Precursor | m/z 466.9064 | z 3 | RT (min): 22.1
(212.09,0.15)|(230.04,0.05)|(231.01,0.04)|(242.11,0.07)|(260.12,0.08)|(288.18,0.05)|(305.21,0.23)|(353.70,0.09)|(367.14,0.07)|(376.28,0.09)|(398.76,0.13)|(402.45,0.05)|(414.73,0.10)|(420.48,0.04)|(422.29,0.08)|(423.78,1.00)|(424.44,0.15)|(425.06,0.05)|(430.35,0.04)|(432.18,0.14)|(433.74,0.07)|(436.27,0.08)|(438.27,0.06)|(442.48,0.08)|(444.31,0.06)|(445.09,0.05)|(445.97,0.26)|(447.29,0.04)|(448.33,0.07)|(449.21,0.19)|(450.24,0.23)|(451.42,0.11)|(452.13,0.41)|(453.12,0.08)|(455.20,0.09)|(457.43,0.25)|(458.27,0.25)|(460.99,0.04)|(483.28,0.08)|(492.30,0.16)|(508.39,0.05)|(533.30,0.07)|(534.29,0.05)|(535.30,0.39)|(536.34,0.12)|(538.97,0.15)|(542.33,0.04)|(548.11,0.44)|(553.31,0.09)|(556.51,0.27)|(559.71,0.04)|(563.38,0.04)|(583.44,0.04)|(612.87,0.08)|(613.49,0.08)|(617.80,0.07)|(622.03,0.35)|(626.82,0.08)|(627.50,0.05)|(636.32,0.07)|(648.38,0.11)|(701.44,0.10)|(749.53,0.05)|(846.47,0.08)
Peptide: [Carbamidomethyl]-VMKHPTDLDASK, 0.70 / VM[Carbamidomethyl]KHPTDLDASK, 0.10 / VMK[Carbamidomethyl]HPTDLDASK, 0.05
These differ only in where the modification sits.
Neutral mass: 1397.697 Da
Ions assigned (top candidate): 423.78: y8 2+, 548.11: b9 2+, 535.30: b4-H2O, 622.03: y11 2+, 556.51: y10 2+, 305.21: y3, 492.30: y9 2+, 538.97: b9-H2O 2+, 536.34: b4-H2O isotope, 648.38: y6, 553.31: b4, 376.28: b6 2+, 260.12: a2, 626.82: b11 2+, 846.47: y8, 433.74: b7 2+, 533.30: y5, 749.53: y7, 583.44: b10 2+

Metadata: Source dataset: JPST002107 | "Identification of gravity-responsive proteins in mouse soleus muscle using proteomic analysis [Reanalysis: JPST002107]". The sample is from Mus musculus. The enzyme used for digestion was trypsin. The instrument in this experiment was LTQ Orbitrap Elite; ions were fragmented by CID. Low-resolution MS/MS; allow 0.5 m/z on fragment masses.